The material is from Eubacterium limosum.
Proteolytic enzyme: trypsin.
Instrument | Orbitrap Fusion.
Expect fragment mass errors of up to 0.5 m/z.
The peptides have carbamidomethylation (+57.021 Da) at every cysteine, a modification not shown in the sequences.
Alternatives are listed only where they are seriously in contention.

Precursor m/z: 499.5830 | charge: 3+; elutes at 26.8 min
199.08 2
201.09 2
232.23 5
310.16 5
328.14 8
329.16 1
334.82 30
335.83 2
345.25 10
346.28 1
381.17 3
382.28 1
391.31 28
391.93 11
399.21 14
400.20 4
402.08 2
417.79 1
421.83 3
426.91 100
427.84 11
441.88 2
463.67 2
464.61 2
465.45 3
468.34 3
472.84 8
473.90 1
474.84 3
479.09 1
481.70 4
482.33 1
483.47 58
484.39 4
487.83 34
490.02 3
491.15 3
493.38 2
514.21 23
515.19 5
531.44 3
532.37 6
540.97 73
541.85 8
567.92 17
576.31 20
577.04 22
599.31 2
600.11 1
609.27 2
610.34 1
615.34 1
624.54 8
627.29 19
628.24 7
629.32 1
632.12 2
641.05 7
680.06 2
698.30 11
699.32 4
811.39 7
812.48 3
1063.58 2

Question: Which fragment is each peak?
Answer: 426.91 -> y8^2 | 540.97 -> y10^2 | 483.47 -> y9^2 | 334.82 -> y6^2 | 391.31 -> y7^2 | 514.21 -> b5-18 or y5-17 | 577.04 -> b11^2 | 576.31 -> y11^2 | 627.29 -> b6-18 | 567.92 -> b11-18^2 or y11-17^2 | 399.21 -> b4-18 or y4-17 | 698.30 -> b7-18 | 345.25 -> y3 | 328.14 -> b3-18 or y3-17 | 624.54 -> b12-18^2 | 641.05 -> y12^2 | 628.24 -> b6-18 M+1 | 811.39 -> b8-18 | 232.23 -> y2 | 699.32 -> b7-18 M+1 | 531.44 -> y5 | 812.48 -> b8-18 M+1

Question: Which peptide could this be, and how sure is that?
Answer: ESEADLAIHDAIGR, probability 99%

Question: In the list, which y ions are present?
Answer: y2, y3, y5, y6, y7, y8, y9, y10, y11 and y12.

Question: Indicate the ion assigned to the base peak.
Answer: m/z 426.91 represents y8^2, namely the last 8 residues (AIHDAIGR), charge 2+.

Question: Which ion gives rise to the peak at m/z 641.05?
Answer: At m/z 641.05 the ion is y12^2, which denotes the last 12 residues (EADLAIHDAIGR), charge 2+.